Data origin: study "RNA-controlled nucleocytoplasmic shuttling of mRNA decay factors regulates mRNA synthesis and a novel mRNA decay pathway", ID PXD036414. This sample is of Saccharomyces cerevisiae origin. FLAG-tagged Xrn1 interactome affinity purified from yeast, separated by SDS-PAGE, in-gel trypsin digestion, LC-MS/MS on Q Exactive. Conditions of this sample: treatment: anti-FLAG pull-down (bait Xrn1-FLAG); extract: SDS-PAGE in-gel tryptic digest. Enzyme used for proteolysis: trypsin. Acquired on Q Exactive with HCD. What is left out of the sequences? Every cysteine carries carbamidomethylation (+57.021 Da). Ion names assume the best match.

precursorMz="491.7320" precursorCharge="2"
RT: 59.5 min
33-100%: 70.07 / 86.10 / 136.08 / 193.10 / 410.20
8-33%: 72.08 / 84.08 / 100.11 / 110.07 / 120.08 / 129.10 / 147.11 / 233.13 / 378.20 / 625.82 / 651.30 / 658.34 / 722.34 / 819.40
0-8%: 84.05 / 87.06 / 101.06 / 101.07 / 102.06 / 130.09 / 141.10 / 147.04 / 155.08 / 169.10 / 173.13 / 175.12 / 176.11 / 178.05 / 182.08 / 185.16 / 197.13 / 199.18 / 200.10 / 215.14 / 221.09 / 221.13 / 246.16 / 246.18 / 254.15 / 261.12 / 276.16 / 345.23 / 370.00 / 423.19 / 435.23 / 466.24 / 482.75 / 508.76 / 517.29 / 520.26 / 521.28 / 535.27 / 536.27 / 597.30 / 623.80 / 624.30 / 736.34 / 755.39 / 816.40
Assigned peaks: {"147.11": "y1 +K", "276.16": "y2 +E", "423.19": "y3 +M[+15.9949]", "536.27": "y4 +I", "651.30": "y5 +D", "722.34": "y6 +A", "819.40": "y7 +P", "410.20": "y7^2+", "261.12": "b2 +YP", "129.10": "y1-18", "130.09": "y1-17", "658.34": "y6-64", "755.39": "y7-64", "378.20": "y7-64^2+", "233.13": "a2", "141.10": "internal-PA-28", "169.10": "internal-PA", "70.07": "imm(P)", "84.05": "imm(E-18)", "84.08": "imm(K-17)", "86.10": "imm(L/I)", "102.06": "imm(E)", "136.08": "imm(Y)"}
Peptide call: YPADIM[+15.9949]EK
Confidence: confident, 99%
Molecular formula: C43H67N9O15S; Theoretical neutral mass: 981.4477 Da; Intensity explained: 59%; Backbone bonds with an ion: 7 of 7; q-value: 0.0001; Protein match: Importin subunit beta-3 (PSE1, P32337)